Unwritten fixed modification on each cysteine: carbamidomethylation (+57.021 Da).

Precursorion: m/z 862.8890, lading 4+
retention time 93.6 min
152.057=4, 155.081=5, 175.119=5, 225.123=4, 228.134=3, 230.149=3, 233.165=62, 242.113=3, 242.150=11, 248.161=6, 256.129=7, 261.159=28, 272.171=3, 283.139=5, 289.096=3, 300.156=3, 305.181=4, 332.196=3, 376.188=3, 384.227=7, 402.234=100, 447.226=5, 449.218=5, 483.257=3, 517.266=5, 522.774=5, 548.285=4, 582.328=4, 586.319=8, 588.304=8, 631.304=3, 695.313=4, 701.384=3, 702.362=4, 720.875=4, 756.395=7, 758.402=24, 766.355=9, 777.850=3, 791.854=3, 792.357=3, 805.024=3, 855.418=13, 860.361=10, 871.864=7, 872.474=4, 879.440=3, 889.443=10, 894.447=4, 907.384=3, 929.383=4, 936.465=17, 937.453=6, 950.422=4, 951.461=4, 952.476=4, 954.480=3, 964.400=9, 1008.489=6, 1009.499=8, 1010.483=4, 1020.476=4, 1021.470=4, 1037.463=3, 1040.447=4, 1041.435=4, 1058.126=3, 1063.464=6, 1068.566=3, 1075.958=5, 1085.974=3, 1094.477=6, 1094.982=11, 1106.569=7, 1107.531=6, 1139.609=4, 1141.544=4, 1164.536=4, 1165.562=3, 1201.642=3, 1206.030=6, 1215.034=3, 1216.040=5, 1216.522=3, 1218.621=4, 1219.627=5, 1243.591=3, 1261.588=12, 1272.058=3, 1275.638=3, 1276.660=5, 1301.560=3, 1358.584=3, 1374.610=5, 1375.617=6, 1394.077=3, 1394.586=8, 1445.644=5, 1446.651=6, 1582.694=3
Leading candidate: FLADCQLEDGREVTAHCANPGSMMGLADPGTK (prob. 0.99)
PTMs: only the fixed ones; Chemical formula: C142H226N42O50S4; Calculated monoisotopic mass: 3447.5316 Da; Error: -1.4 ppm; Bonds covered: 17 of 31; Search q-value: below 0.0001; From protein: Sugar fermentation stimulation protein homolog (sfsA, Q5LM03); Protein positions: 19-50
Annotation: 402.234 -> y4 | 233.165 -> a2 | 261.159 -> b2 | 758.402 -> y8 | 1261.588 -> y13 | 242.150 -> internal QL | 1094.982 -> b19++ iso1 | 889.443 -> y9 | 588.304 -> y6 | 384.227 -> y4-H2O | 256.129 -> internal PGT | 1063.464 -> y30+++ | 1375.617 -> y14 | 1107.531 -> y11 | 1206.030 -> b22-H2O++ | 1094.477 -> b19++ | 248.161 -> y2 | 1446.651 -> y15 | 155.081 -> internal PG | 517.266 -> y5 | 447.226 -> b4 | 283.139 -> internal ANP | 305.181 -> y3 | 1164.536 -> y12 | 1141.544 -> y22-H2O++ | 1021.470 -> y10 iso1 | 1020.476 -> y10 | 1037.463 -> b18++ | 300.156 -> internal LAD | 1358.584 -> y14-NH3 | 701.384 -> y7 | 332.196 -> b3 | 1243.591 -> y13-H2O | 1272.058 -> b23-NH3++ | 289.096 -> internal CQ | 230.149 -> y2-H2O | 1215.034 -> b22++ | 631.304 -> y13++ | 242.113 -> internal PGS | 1085.974 -> b19-NH3++

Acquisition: The study's record names Alteromonas macleodii and Ruegeria pomeroyi DSS-3. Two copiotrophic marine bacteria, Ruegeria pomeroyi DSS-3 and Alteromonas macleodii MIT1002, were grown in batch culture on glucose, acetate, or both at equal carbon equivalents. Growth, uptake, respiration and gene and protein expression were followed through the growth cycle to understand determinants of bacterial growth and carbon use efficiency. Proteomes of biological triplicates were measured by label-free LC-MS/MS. Conditions of this sample: strain: DSS-3; material: cells; medium: glucose + acetate. Digest: trypsin. The data come from Orbitrap Fusion.